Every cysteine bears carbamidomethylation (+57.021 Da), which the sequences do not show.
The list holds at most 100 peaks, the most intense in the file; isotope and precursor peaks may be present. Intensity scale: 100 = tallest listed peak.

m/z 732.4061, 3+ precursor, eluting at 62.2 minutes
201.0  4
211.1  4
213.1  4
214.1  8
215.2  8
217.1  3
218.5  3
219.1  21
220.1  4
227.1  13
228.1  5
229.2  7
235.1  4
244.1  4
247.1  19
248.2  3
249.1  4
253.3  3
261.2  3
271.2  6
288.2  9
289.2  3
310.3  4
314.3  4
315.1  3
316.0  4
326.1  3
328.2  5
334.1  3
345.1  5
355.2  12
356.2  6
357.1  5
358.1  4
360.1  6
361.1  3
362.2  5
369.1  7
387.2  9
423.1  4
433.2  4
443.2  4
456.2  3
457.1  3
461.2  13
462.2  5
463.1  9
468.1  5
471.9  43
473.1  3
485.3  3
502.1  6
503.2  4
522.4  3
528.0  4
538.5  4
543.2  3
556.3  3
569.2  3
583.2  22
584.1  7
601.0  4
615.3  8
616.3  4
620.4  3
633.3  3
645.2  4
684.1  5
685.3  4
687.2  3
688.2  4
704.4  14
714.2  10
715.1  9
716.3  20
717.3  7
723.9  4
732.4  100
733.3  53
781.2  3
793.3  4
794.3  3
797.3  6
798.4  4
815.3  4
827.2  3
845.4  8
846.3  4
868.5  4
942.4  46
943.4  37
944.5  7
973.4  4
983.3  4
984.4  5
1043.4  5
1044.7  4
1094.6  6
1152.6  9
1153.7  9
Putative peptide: VFLTPEQIDPLPETIDVIR (0.99)
Formula: C101H163N23O31 | Calculated monoisotopic mass: 2194.1885 Da | Precursor mass error: +3.6 ppm | Bonds covered: 12 of 18 | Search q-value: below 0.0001 | Measured neutral mass: 2194.196 Da | Stretches of unproven order: V1-F2, P5-E6, Q7-D9, P10-L11, I18-R19
Peak annotations: 288.2 (y2 +IR), 387.2 (y3 +V), 502.1 (y4 +D), 615.3 (y5 +I), 716.3 (y6 +T), 845.4 (y7 +E), 423.1 (y7²⁺), 942.4 (y8 +P), 471.9 (y8²⁺), 1152.6 (y10 +PL), 247.1 (b2 +VF), 360.1 (b3 +L), 461.2 (b4 +T), 687.2 (b6 +PE), 1043.4 (b9 +QID), 522.4 (b9²⁺), 271.2 (y2-NH3), 485.3 (y4-NH3), 443.2 (b4-H2O), 219.1 (a2), 433.2 (a4), 462.2 (b4 M+1), 616.3 (y5 M+1), 717.3 (y6 M+1), 846.3 (y7 M+1)

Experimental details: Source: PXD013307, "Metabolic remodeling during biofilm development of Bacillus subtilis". The sample was sourced from Bacillus subtilis subsp. subtilis NCIB 3610 = ATCC 6051 = DSM 10. Sample conditions: strain: NCIB 3610; material: pellicle biofilm cells; time: 32 h. Proteolysis was carried out with trypsin. Fragmentation | HCD. Fragments were measured at unit resolution, so match them within 0.5 m/z.